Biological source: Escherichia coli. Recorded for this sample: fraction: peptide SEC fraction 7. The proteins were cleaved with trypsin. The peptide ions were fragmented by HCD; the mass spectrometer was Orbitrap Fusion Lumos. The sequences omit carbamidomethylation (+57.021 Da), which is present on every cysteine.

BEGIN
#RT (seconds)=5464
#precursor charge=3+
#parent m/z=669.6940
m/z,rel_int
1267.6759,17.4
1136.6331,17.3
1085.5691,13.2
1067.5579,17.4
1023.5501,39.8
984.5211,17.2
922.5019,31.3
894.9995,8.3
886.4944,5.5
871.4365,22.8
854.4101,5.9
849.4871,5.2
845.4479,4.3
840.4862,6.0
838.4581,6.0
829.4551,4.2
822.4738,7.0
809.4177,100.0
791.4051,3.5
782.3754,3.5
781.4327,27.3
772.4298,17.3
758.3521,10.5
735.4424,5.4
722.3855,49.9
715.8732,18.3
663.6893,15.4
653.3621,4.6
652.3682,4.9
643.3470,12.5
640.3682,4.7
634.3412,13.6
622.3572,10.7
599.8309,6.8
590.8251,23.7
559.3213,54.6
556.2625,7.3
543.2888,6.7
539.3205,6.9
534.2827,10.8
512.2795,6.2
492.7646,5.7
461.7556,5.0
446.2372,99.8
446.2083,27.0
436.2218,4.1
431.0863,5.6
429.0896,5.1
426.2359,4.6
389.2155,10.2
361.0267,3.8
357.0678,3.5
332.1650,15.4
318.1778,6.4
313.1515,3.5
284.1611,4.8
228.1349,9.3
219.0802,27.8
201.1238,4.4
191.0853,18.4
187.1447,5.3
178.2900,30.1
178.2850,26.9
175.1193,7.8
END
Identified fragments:
m/z 175.12: y1
m/z 191.09: a2
m/z 201.12: int. LS
m/z 219.08: b2
m/z 228.13: int. LN
m/z 313.15: int. PGSA
m/z 318.18: y2
m/z 332.17: b3
m/z 389.22: y3
m/z 426.24: int. PGSAL
m/z 446.21: b4
m/z 446.24: y4
m/z 461.76: y8++
m/z 512.28: y9++
m/z 539.32: int. PGSALL
m/z 559.32: y5
m/z 652.37: y12-NH3++
m/z 663.69: precursor-H2O+++
m/z 722.39: y6
m/z 758.35: b8
m/z 772.43: y15-H2O++
m/z 781.43: y15++
m/z 791.41: y7-H2O
m/z 809.42: y7
m/z 829.46: y16-H2O++
m/z 838.46: y16++
m/z 854.41: b9-NH3
m/z 871.44: b9
m/z 895.00: y17++
m/z 922.50: y8
m/z 984.52: b10
m/z 1023.55: y9
m/z 1067.56: b11-H2O
m/z 1085.57: b11
m/z 1136.63: y10
m/z 1267.68: b13-H2O
Best candidate: SMLNPGSALLTLSYLGAE(me)R (prob. 0.90)
Elemental formula: C88H147N23O28S | Calculated mass: 2006.0507 Da | Backbone bonds with an ion: 14 of 18 | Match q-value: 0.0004 | From protein: Enoyl-[acyl-carrier-protein] reductase [NADH] FabI (fabI, P0AEK5) | Organism: Escherichia coli | Residues the ladder does not order: S1-M2, P5-A8